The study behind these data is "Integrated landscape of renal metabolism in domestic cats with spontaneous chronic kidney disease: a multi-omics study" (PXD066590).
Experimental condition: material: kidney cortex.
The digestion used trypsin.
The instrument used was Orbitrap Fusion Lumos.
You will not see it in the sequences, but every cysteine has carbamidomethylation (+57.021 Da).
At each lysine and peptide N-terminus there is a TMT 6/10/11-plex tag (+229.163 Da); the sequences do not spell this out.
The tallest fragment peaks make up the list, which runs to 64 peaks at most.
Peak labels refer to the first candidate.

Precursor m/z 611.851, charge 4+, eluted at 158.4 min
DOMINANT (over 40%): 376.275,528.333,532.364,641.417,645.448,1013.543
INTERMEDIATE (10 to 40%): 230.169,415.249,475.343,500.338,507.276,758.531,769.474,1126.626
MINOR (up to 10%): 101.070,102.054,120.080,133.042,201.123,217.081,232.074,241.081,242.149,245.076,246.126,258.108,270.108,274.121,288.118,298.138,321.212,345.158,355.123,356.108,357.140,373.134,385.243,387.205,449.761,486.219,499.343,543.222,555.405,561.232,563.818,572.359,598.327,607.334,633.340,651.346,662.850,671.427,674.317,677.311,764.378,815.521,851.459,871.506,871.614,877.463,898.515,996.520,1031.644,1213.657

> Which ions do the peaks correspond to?
101.070: immonium Q; 102.054: immonium E; 133.042: immonium C(cam); 201.123: int(IS); 217.081: int(SE); 230.169: tag ion; 232.074: int(AC); 242.149: int(LQ); 245.076: int(ED); 246.126: int(CL-CO); 258.108: int(QE); 270.108: int(SEA-H2O); 274.121: int(CL); 288.118: int(SEA); 345.158: int(ACL); 355.123: int(QED-H2O); 373.134: int(QED); 376.275: y1; 387.205: int(CLI); 415.249: b3; 475.343: y2; 486.219: int(LQED); 500.338: a4; 528.333: b4; 532.364: y3; 641.417: b5; 645.448: y4; 758.531: y5; 769.474: b6; 871.614: y6; 898.515: b7; 996.520: b8-NH3; 1013.543: b8; 1031.644: y7; 1126.626: b9; 1213.657: b10

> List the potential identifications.
AGGILQEDISEACLILGVK
Certainty: high